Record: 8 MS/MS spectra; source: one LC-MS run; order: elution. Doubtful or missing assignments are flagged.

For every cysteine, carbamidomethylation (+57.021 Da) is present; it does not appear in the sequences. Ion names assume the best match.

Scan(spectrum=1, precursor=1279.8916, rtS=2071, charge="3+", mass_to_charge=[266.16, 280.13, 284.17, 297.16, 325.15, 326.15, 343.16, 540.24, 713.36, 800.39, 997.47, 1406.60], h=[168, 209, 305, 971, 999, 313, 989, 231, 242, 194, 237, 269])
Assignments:
mz,ion
284.17,y(2)
713.36,y(6)
800.39,y(7)
343.16,b(3)
266.16,y(2)-H2O
325.15,b(3)-H2O
326.15,int PNN
540.24,int PNNVD
Hits:
- ENVAPNNVDNSQINSGSGGTTGSTM[Oxidation]TQDNMSSNEVHK (0.45)
- ENVAPNNVDNSQINSGSGGTTGSTMTQDNM[Oxidation]SSNEVHK (0.15)
Same sequence; the site is what is uncertain.

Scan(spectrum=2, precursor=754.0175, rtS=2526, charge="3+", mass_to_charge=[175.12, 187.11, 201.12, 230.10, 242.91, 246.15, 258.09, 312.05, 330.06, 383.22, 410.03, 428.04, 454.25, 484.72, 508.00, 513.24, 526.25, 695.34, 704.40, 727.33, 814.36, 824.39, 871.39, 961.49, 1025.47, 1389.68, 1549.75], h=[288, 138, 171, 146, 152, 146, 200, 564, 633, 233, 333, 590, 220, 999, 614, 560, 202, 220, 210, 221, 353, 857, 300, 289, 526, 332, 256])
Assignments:
mz,ion
175.12,y(1)
246.15,y(2)
383.22,y(3)
454.25,y(4)
704.40,y(6)
961.49,y(8)
1389.68,y(12)
695.34,y(12)^2
187.11,a(2)
Hits:
- VDLDGNPCGELEEQHIAHAR (0.90)

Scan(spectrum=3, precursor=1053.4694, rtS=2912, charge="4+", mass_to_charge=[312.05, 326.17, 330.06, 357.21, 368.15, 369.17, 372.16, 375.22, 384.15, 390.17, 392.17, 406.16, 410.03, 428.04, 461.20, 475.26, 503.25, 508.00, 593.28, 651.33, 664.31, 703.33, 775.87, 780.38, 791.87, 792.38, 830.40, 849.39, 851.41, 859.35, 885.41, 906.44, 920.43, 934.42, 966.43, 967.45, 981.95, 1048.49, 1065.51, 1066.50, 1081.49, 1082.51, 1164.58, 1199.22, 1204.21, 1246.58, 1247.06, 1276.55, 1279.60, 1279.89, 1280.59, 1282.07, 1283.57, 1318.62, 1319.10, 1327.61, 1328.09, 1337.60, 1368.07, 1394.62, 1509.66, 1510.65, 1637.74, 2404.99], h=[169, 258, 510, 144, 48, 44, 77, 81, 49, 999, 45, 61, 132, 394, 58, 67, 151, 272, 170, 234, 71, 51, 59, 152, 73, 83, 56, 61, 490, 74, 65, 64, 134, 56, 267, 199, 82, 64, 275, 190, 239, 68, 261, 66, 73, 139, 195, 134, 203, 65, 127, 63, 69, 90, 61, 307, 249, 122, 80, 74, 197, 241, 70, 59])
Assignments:
mz,ion
375.22,y(3)
651.33,y(5)
326.17,y(5)^2
780.38,y(6)
851.41,y(7)
966.43,y(8)
1065.51,y(9)
1164.58,y(10)
1279.60,y(11)
1394.62,y(12)
1509.66,y(13)
1637.74,y(14)
390.17,b(3)
503.25,b(4)
830.40,b(7)
775.87,b(13)^2
357.21,y(3)-H2O
1048.49,y(9)-NH3
981.95,y(18)-H3PO4^2
1081.49,y(20)-H3PO4^2
1282.07,y(25)-H3PO4^2
372.16,b(3)-H2O
703.33,b(12)-NH3^2
967.45,b(18)-H2O^2
475.26,a(4)
406.16,int EFE
461.20,int M[Oxidation]EIA
1510.65,y(13) 13C
Hits:
- LM[Oxidation]EIAQQQHAQQQAGSADAQAS[Phospho]NAKDDDVVDAEFEEVK (0.85)

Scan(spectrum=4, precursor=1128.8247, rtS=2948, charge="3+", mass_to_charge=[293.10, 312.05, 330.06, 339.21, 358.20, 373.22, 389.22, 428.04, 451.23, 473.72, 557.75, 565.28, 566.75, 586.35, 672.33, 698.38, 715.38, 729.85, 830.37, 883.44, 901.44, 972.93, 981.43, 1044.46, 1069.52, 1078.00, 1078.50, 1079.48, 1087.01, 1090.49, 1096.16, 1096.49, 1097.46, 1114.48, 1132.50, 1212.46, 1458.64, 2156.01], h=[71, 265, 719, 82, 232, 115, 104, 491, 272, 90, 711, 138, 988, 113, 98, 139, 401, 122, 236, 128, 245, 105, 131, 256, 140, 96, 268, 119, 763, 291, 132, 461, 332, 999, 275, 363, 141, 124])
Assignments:
mz,ion
373.22,y(3)
586.35,y(5)
715.38,y(6)
358.20,y(6)^2
901.44,y(8)
451.23,y(8)^2
565.28,y(10)^2
672.33,y(12)^2
729.85,y(13)^2
1087.01,y(19)^2
1212.46,b(10)
883.44,y(8)-H2O
1078.00,y(19)-H2O^2
1078.50,y(19)-NH3^2
1458.64,y(26)-NH3^2
1114.48,b(10)-H3PO4
557.75,b(10)-H3PO4^2
1079.48,b(19)-H3PO4^2
Hits:
- S[Phospho]RQSSERDADPQINFDDVDLDADEGRPTR (0.35)
- SRQSS[Phospho]ERDADPQINFDDVDLDADEGRPTR (0.25)
- SRQS[Phospho]SERDADPQINFDDVDLDADEGRPTR (0.25)
Same sequence; the site is what is uncertain.

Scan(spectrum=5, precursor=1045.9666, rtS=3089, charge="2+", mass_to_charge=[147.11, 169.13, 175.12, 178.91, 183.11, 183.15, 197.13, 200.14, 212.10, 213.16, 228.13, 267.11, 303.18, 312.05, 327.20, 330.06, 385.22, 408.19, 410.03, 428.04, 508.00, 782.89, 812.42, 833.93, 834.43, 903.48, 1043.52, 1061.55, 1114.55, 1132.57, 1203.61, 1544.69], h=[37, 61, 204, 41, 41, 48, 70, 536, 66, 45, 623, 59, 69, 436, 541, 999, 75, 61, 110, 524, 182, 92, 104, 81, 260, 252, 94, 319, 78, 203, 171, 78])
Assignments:
mz,ion
175.12,y(1)
303.18,y(2)
228.13,b(2)
327.20,b(3)
385.22,y(3)-NH3
903.48,y(8)-H3PO4
200.14,a(2)
Hits:
- NIVLCCAAGMSTS[Phospho]MLVQR (0.50)
- NIVLCCAAGMS[Phospho]TSMLVQR (0.20)
- NIVLCCAAGMST[Phospho]SMLVQR (0.20)
Same sequence; the site is what is uncertain.

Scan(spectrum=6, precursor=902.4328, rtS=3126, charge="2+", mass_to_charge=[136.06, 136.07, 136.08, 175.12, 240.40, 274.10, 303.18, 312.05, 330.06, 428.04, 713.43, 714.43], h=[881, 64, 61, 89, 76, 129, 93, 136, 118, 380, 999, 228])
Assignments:
mz,ion
175.12,y(1)
303.18,y(3)
713.43,y(7)
274.10,b(3)
Hits:
- SADASLADMNDPSLIGAR (0.60)

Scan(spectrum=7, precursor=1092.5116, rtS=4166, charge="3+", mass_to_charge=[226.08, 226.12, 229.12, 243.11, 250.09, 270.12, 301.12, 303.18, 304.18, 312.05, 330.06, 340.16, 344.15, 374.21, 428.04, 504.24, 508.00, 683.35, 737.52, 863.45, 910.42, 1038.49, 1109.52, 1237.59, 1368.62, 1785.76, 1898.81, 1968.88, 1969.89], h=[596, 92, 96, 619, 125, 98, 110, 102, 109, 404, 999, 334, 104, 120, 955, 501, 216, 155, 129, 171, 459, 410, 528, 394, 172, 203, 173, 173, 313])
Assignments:
mz,ion
303.18,y(2)
374.21,y(3)
910.42,y(7)
1038.49,y(8)
1109.52,y(9)
1237.59,y(10)
1368.62,y(11)
1968.88,y(16)
243.11,b(2)
340.16,b(3)
226.08,b(2)-NH3
226.12,int QP
229.12,int DI
344.15,int DID
1969.89,y(16) 13C
Hits:
- NQPVGFDIDLAHALCQQMQAQCQFTAQR (0.90)

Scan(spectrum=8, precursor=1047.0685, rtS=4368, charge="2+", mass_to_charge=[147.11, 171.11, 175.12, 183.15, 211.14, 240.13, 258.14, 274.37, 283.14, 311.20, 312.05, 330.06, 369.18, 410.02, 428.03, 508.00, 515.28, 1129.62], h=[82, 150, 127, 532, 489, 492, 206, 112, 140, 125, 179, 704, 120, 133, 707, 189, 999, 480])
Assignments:
mz,ion
147.11,y(1)
515.28,y(5)
1129.62,y(10)
171.11,b(2)
258.14,b(3)
240.13,b(3)-H2O
183.15,int PI-CO
211.14,int PI
369.18,int PVGD
Hits:
- LGSVPIFYSPYLQLPVGDK (0.90)

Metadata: Species of origin: Klebsiella pneumoniae. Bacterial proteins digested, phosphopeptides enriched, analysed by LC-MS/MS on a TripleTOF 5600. Experimental condition: extract: phosphopeptide enrichment. The protease here was trypsin. For these measurements the instrument was TripleTOF 5600.